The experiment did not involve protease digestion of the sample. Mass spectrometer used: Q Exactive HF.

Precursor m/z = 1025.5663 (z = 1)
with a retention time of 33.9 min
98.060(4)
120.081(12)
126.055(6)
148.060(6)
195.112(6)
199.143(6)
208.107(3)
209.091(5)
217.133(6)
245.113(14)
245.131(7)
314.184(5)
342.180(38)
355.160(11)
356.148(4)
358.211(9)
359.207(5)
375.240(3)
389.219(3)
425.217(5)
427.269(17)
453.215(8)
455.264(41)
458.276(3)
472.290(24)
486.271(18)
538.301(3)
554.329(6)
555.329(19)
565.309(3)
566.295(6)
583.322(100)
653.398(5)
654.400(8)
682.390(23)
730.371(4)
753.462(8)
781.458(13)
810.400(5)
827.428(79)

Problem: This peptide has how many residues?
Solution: Number of residues: 10.

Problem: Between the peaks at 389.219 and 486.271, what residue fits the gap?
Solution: The spacing of 97.052 matches proline (P), whose residue mass is 97.053.

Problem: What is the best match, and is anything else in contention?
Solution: PPPPPPVVPE, 90% or VVPPFLQPE, 5%

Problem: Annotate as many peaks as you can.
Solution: 583.322 is b(6) | 682.390 is b(7) | 555.329 is a(6) | 486.271 is b(5) | 245.113 is y(2) | 781.458 is b(8) | 654.400 is a(7) | 753.462 is a(8) | 148.060 is y(1) | 195.112 is b(2) | 565.309 is b(6)-H2O | 389.219 is b(4) | 458.276 is a(5)